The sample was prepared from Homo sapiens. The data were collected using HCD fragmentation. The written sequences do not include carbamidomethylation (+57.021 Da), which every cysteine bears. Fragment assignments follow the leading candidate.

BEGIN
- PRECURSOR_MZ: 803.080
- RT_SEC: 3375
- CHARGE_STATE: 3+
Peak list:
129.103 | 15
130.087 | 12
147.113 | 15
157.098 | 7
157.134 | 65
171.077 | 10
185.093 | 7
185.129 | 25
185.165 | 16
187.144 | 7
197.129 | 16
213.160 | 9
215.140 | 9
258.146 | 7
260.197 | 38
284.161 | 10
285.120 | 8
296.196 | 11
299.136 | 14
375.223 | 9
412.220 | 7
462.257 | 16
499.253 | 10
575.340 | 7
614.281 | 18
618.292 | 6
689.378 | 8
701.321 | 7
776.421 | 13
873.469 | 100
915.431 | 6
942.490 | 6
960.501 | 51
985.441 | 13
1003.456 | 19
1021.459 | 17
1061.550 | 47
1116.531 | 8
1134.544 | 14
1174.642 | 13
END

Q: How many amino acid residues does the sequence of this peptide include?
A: Its length is 25 residues.

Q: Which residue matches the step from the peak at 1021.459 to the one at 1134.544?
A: Spacing 113.085 -> leucine or isoleucine (L/I), residue mass 113.084.

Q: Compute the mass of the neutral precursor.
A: That works out to 2406.218 Da: (m/z − 1.00728) × 3.

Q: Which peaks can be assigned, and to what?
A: 129.103 -> y1-H2O+; 130.087 -> y1-NH3+; 147.113 -> y1+; 157.098 -> internal SP-CO; 157.134 -> a2+; 185.093 -> internal SP; 185.129 -> b2+; 185.165 -> internal LV-CO; 187.144 -> internal IT-CO; 197.129 -> internal IT-H2O; 213.160 -> internal LV; 215.140 -> internal IT; 258.146 -> internal IGS; 260.197 -> y2+; 299.136 -> internal PSN; 375.223 -> y3+; 412.220 -> internal PSNL; 462.257 -> y4+; 499.253 -> internal PSNLS; 575.340 -> y5+; 614.281 -> internal PSNLSD; 618.292 -> b7+; 689.378 -> y6+; 776.421 -> y7+; 873.469 -> y8+; 942.490 -> y9-H2O+; 960.501 -> y9+; 1003.456 -> b12-H2O+; 1021.459 -> b12+; 1061.550 -> y10+; 1116.531 -> b13-H2O+; 1134.544 -> b13+; 1174.642 -> y11+

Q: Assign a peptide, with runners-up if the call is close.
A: AIGSSAMASTSGLVITSPSNLSDLK, 90%

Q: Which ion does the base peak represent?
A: m/z 873.469 = y8+; the last 8 residues (PSNLSDLK), charge 1+.